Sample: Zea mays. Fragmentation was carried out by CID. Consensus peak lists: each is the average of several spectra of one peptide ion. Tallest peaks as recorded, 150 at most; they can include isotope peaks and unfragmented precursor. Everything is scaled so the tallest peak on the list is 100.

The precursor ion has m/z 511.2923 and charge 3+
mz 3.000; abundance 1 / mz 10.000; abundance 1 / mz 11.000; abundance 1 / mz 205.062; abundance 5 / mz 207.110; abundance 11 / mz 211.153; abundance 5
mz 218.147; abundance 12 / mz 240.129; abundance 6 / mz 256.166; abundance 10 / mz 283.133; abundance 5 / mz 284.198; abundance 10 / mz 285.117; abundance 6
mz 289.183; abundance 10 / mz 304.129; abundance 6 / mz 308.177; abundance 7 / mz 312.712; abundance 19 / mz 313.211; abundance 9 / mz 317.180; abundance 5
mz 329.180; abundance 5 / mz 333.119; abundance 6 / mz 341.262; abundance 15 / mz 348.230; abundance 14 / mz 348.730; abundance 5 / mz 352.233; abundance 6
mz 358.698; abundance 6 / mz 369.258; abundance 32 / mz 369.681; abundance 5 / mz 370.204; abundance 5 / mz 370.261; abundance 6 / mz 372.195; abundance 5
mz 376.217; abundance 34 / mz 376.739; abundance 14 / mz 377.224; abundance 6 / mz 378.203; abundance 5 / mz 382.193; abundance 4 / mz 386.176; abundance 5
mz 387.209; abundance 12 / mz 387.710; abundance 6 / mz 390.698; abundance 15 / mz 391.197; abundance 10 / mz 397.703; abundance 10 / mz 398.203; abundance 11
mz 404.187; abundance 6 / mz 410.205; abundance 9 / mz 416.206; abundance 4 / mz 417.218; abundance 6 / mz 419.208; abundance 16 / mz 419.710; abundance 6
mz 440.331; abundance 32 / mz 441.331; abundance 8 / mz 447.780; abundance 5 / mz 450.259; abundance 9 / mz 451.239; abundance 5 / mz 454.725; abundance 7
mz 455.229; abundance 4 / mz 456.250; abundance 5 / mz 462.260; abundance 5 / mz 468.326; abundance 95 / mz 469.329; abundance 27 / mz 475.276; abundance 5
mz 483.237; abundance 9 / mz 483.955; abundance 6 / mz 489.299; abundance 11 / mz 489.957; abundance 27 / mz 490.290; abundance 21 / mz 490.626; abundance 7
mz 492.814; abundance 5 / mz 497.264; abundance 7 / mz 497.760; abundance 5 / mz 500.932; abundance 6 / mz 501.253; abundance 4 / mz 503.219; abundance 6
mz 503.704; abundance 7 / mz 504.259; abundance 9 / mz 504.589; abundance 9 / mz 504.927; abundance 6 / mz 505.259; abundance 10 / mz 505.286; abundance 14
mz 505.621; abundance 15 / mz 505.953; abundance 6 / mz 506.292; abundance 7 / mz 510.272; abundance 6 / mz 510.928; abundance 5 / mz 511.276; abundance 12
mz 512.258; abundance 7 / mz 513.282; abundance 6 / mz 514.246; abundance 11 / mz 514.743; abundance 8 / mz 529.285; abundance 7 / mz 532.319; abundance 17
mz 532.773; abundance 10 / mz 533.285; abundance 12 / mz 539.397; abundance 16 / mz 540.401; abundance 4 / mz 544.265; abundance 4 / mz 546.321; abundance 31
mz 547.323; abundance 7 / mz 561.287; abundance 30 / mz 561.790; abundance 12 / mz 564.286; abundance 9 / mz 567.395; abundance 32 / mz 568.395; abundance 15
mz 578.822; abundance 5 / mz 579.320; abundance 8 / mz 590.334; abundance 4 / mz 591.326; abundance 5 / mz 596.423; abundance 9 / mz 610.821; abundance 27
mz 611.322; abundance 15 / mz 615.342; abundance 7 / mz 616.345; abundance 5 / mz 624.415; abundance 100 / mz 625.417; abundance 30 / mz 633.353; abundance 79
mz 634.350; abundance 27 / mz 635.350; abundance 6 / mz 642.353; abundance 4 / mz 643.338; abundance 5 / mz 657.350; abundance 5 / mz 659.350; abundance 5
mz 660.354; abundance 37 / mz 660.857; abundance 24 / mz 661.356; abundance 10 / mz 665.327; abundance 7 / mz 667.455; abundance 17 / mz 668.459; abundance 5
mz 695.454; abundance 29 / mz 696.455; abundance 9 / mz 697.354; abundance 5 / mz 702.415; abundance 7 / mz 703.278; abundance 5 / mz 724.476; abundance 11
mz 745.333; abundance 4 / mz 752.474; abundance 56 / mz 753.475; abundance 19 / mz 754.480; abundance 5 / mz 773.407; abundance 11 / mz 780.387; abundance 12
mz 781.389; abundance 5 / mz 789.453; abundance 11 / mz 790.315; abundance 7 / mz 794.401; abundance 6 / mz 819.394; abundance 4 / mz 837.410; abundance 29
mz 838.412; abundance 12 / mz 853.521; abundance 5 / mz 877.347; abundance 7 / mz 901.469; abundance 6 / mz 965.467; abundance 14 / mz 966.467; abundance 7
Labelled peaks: 218.147 = y2, 289.183 = y3, 376.217 = y4, 489.299 = y5, 546.321 = y6, 633.353 = y7, 317.180 = y7 2+, 780.387 = y8, 390.698 = y8 2+, 837.410 = y9, 419.208 = y9 2+, 454.725 = y10 2+, 965.467 = y11, 483.237 = y11 2+, 532.773 = y12 2+, 369.258 = b3, 468.326 = b4, 567.395 = b5, 284.198 = b5 2+, 624.415 = b6, 312.712 = b6 2+, 695.454 = b7, 348.230 = b7 2+, 752.474 = b8, 376.739 = b8 2+, 450.259 = b9 2+, 578.822 = b12 2+, 615.342 = y7-H2O, 308.177 = y7-H2O 2+, 358.698 = y8-CH4SO 2+, 773.407 = y9-CH4SO, 819.394 = y9-H2O, 387.209 = y9-CH4SO 2+, 410.205 = y9-H2O 2+, 901.469 = y11-CH4SO, 451.239 = y11-CH4SO 2+, 352.233 = b3-NH3, 513.282 = b11-H2O 2+, 341.262 = a3, 440.331 = a4, 539.397 = a5, 596.423 = a6, 667.455 = a7, 724.476 = a8, 489.957 = precursor-CH4SO 3+, 505.286 = precursor-H2O 3+, 205.062 = GM(+15.99) internal, 256.166 = VVG internal, 329.180 = GISA internal, 333.119 = GAGM(+15.99) internal, 313.211 = b6 2+ isotope, 348.730 = b7 2+ isotope, 370.261 = b3 isotope, 377.224 = y4 isotope, 387.710 = y9-CH4SO 2+ isotope, 391.197 = y8 2+ isotope, 419.710 = y9 2+ isotope, 441.331 = a4 isotope, 455.229 = y10 2+ isotope, 469.329 = b4 isotope, 490.290 = precursor-CH4SO 3+ isotope, 490.626 = precursor-CH4SO 3+ 2nd isotope, 505.621 = precursor-H2O 3+ isotope, 505.953 = precursor-H2O 3+ 2nd isotope, 506.292 = precursor-H2O 3+ 3rd isotope, 540.401 = a5 isotope, 547.323 = y6 isotope, 568.395 = b5 isotope, 616.345 = y7-H2O isotope, 625.417 = b6 isotope, 634.350 = y7 isotope, 635.350 = y7 2nd isotope, 668.459 = a7 isotope, 696.455 = b7 isotope, 753.475 = b8 isotope, 754.480 = b8 2nd isotope, 781.389 = y8 isotope, 838.412 = y9 isotope, 966.467 = y11 isotope
Peptide: RVIVVGAGM(+15.99)SGISAAK
Certainty: high
Also possible: none in contention
Molecular formula: C65H118N20O20S | Calculated mass: 1530.8552 Da | Explained intensity: 69% | Bonds covered: 12 of 15 | Protein's organism: Zea mays | Order taken from the database: R1-I3, A15-K16